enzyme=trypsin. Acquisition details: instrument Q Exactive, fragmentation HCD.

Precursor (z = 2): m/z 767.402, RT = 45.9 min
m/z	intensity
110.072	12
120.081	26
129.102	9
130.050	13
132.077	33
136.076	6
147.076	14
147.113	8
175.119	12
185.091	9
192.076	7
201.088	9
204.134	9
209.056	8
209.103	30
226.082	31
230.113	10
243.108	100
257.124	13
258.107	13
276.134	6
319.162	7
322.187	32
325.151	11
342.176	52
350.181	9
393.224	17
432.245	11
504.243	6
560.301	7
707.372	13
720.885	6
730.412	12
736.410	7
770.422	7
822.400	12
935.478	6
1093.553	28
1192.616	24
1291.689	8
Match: NQVVGTIDFQLDGK - 99%
Modified residues: none; Elemental formula: C67H108N18O23; Calculated monoisotopic mass: 1532.7835 Da; Cleavages seen: 11 of 13; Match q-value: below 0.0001; Precursor neutral mass: 1532.789 Da; Residues the ladder does not order: N1-Q2, G5-T6
Assigned peaks:
| m/z | ion |
|---|---|
| 120.081 | immonium F |
| 129.102 | y1-H2O+ |
| 147.113 | y1+ |
| 204.134 | y2+ |
| 226.082 | b2-NH3+ |
| 243.108 | b2+ |
| 276.134 | int. FQ |
| 319.162 | y3+ |
| 325.151 | b3-NH3+ |
| 342.176 | b3+ |
| 432.245 | y4+ |
| 504.243 | int. IDFQ |
| 560.301 | y5+ |
| 707.372 | y6+ |
| 822.400 | y7+ |
| 935.478 | y8+ |
| 1093.553 | y10+ |
| 1192.616 | y11+ |
| 1291.689 | y12+ |